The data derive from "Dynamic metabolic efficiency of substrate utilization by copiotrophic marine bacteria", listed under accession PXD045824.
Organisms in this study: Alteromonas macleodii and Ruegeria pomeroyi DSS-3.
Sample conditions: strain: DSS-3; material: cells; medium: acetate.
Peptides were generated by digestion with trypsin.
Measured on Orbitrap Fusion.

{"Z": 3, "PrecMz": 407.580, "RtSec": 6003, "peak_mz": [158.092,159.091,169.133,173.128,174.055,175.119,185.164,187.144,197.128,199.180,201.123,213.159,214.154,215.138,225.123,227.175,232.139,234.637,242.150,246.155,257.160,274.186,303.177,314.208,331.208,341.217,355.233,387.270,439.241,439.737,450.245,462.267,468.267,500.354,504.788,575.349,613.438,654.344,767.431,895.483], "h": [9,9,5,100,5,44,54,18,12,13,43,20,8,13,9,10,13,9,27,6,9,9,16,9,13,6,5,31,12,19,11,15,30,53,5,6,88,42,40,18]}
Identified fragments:
175.119	y1 +R
232.139	y2 +G
331.208	y3 +V
468.267	y4 +H
234.637	y4(2+)
654.344	y5 +W
767.431	y6 +L
895.483	y7 +Q
504.788	y8(2+) +I
213.159	b2 +IV
158.092	y1-NH3
439.737	y7-NH3(2+)
185.164	a2
341.217	int. VIQ
355.233	int. IQL
159.091	imm W
Peptide call: IVIQLWHVGR
Est. probability: 99%
PTMs: none
Chemical formula: C58H93N17O12
Monoisotopic mass: 1219.7190 Da
Intensity explained: 39%
Backbone bonds with an ion: 8 of 9
From protein: NADH-dependent flavin oxidoreductase, Oye family (SPO2615, Q5LQ81)
Residues: 97-106
Measured neutral mass: 1219.718 Da